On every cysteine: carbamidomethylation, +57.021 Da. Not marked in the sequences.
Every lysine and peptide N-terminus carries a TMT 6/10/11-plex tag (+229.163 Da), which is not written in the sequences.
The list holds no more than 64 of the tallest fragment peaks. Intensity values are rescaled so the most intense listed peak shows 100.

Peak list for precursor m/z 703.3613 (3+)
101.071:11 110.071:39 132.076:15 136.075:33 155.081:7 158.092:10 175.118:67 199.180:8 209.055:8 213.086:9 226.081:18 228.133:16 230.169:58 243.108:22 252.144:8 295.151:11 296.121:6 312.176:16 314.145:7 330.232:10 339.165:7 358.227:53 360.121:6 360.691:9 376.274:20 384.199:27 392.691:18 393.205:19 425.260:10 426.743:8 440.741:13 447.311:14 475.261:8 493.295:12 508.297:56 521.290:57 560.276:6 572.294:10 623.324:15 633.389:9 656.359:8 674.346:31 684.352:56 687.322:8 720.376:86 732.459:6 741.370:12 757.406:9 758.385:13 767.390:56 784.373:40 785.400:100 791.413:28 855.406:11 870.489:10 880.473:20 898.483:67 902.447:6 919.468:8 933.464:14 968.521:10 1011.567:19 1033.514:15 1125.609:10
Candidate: QYYTLLNQAPDM[Oxidation]LHR
Est. probability: 99%
PTMs: oxidation on M12 | Molecular formula: C91[13C]4H147N24[15N]O27S | Monoisotopic mass: 2107.0724 Da | Precursor mass error: -4.9 ppm | Bonds covered: 14 of 14 | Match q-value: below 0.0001 | Protein match: Ras GTPase-activating protein-binding protein 1 (G3bp1, P97855) | Order not fixed by the main ion series: none
Interpreted peaks: 175.12 -> y1; 312.18 -> y2; 425.26 -> y3; 572.29 -> y4; 687.32 -> y5; 784.37 -> y6; 392.69 -> y6++; 855.41 -> y7; 358.23 -> b1; 521.29 -> b2; 684.35 -> b3; 785.40 -> b4; 898.48 -> b5; 1011.57 -> b6; 1125.61 -> b7; 158.09 -> y1-NH3; 295.15 -> y2-NH3; 508.30 -> y4-CH4SO; 623.32 -> y5-CH4SO; 720.38 -> y6-CH4SO; 360.69 -> y6-CH4SO++; 791.41 -> y7-CH4SO; 919.47 -> y8-CH4SO; 1033.51 -> y9-CH4SO; 767.39 -> b4-H2O; 880.47 -> b5-H2O; 330.23 -> a1; 493.30 -> a2; 656.36 -> a3; 757.41 -> a4; 870.49 -> a5; 213.09 -> internal PD; 228.13 -> internal LN; 243.11 -> internal NQ; 314.15 -> internal NQA; 360.12 -> internal PDM[Oxidation]; 101.07 -> imm Q; 110.07 -> imm H; 136.08 -> imm Y; 230.17 -> cleaved tag

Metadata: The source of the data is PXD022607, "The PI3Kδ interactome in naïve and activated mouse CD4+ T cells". The sample is from Mus musculus. Sample conditions: material: CD4+ T cell blasts; extract: streptavidin affinity purification; mixed: p110δ-AviTag vs control pull-down, unstimulated vs TCR-stimulated. Enzymatic digestion was performed using trypsin. Run on Q Exactive Plus, fragmented with HCD.